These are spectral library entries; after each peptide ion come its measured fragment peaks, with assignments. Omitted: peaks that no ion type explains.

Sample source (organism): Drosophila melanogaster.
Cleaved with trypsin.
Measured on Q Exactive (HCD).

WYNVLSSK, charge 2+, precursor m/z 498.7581
(129.102,70) [y1-H2O]
(130.086,46) [y1-NH3]
(136.075,64) [Imm-Y]
(147.112,53) [y1]
(159.091,100) [Imm-W]
(234.144,30) [y2]
(321.176,49) [y3]
(322.152,36) [a2]
(434.259,33) [y4]
(647.373,27) [y6]
(810.433,35) [y7]
Chance of being right: 0.90

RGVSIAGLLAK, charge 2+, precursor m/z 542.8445
(129.102,100) [y1-H2O]
(130.086,43) [y1-NH3]
(143.118,21) [internal GL-CO]
(147.113,69) [y1]
(157.133,7) [internal IA-CO]
(171.113,10) [internal GL]
(185.128,7) [internal IA]
(200.139,16) [y2-H2O]
(201.123,18) [y2-NH3]
(218.150,58) [y2]
(272.159,11) [internal SIA]
(321.189,11) [b7(2+)]
(331.234,13) [y3]
(513.314,7) [b5]
(534.337,7) [parent-NH3(2+)]
(641.372,66) [b7]
(726.461,36) [a8]
(754.456,83) [b8]
(839.546,39) [a9]
(867.541,36) [b9]
(910.582,23) [a10]
(938.576,20) [b10]
Chance of being right: 0.99

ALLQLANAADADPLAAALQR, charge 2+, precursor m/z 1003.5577
(101.071,11) [Imm-Q]
(157.133,13) [a2]
(175.119,17) [y1]
(183.149,8) [internal PL-CO]
(185.128,23) [b2]
(211.144,9) [internal PL]
(242.150,35) [internal LQ]
(298.211,19) [b3]
(303.177,6) [y2]
(313.187,10) [internal QLA]
(355.234,12) [internal LLQ]
(416.261,9) [y3]
(426.272,19) [b4]
(487.299,13) [y4]
(539.354,9) [b5]
(558.335,13) [y5]
(629.377,9) [y6]
(795.478,7) [b8]
(839.509,100) [y8]
(954.540,12) [y9]
(1025.572,21) [y10]
(1140.599,23) [y11]
(1211.634,37) [y12]
(1282.674,18) [y13]
(1396.723,23) [y14]
(1467.756,27) [y15]
(1580.835,11) [y16]
Chance of being right: 0.99